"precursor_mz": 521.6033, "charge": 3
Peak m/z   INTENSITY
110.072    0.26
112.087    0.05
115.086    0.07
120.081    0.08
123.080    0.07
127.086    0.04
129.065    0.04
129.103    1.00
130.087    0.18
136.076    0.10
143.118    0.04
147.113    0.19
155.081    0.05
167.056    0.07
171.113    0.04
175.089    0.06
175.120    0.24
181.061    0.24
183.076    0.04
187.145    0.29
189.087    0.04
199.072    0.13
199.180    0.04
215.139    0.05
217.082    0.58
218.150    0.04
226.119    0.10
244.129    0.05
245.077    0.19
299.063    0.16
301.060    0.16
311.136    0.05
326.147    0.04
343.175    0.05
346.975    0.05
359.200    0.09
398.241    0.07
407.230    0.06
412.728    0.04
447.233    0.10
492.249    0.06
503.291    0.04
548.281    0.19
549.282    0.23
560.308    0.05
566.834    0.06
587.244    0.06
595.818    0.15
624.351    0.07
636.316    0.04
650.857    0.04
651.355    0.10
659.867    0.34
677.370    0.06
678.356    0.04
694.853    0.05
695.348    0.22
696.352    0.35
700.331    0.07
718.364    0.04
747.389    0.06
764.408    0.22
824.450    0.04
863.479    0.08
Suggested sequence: DEADRIVSNRPYK
Reliability: high
Mods: none; Molecular formula: C66H107N21O23; Calculated mass: 1561.7849 Da; Matched intensity: 44%; Bond coverage: 9 of 12; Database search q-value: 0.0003; Source protein: Uncharacterized protein (NITMOv2_0954, A0A0K2G8V4); Order not fixed by the main ion series: D1-E2, N9-R10, P11-Y12
Ions assigned:
m/z 112.087: imm(R-NH3)
m/z 129.103: y1-H2O
m/z 130.087: y1-NH3
m/z 136.076: imm(Y)
m/z 147.113: y1
m/z 217.082: a2
m/z 245.077: b2
m/z 343.175: int ADR
m/z 407.230: y3
m/z 566.834: y9++
m/z 587.244: b5
m/z 624.351: y10++
m/z 650.857: y11-H2O++
m/z 651.355: y11-NH3++
m/z 659.867: y11++
m/z 677.370: y5
m/z 700.331: b6
m/z 764.408: y6
m/z 863.479: y7

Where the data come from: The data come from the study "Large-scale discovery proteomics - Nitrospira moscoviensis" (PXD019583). The sample material stems from Nitrospira moscoviensis. Recorded for this sample: strain: M-1; genome: NZ_CP011801.1; material: cells; medium: NOB mineral salts medium with nitrite; setting: membrane bioreactor, steady state; extract: membrane protein fraction (DDM solubilised). Protein digestion was performed with trypsin. Data acquired on Q Exactive.